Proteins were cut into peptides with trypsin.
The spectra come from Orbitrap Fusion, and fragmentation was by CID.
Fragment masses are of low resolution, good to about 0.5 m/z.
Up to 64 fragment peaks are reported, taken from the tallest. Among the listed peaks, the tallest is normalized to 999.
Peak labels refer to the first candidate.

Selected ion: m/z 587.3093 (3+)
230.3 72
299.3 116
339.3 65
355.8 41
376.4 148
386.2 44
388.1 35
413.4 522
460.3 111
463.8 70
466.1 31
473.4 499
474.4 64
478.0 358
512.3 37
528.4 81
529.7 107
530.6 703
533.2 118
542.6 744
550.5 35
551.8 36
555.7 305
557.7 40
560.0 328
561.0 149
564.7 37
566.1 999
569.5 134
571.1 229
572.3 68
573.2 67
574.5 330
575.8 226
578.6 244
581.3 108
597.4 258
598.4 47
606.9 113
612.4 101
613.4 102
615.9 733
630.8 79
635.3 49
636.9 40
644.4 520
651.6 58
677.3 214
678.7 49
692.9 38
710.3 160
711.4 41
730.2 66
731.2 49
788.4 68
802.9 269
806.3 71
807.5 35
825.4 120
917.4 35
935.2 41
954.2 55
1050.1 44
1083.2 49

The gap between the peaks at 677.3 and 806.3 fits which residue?
The two peaks differ by 129.0; this matches glutamate (E), residue mass 129.0.

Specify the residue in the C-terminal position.
Lysine, written K.

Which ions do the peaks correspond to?
376.4: y1+ +K(tmt)
473.4: y2+ +P
530.6: y3+ +G
677.3: y4+ +M(ox)
339.3: y4++
806.3: y5+ +E
460.3: b2+ +(tmt)-MV
597.4: b3+ +H
299.3: b3++
710.3: b4+ +I
355.8: b4++
825.4: b5+ +D
413.4: b5++
478.0: b6++ +E
542.6: b7++ +E
615.9: b8++ +M(ox)
644.4: b9++ +G
692.9: b10++ +P
512.3: y3-H2O+
788.4: y5-H2O+
533.2: b7-H2O++
606.9: b8-H2O++
569.5: a3+
581.3: p-H2O+++
474.4: y2+ 13C
598.4: b3+ 13C
711.4: b4+ 13C

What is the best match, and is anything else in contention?
1) (tmt)-MVHIDEEM(ox)GPK(tmt) (confidence 99%)

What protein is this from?
Activity-dependent neuroprotector homeobox protein (ADNP, Q9H2P0), residues 533 to 543.

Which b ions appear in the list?
b2, b3, b4, b5, b6, b7, b8, b9 and b10.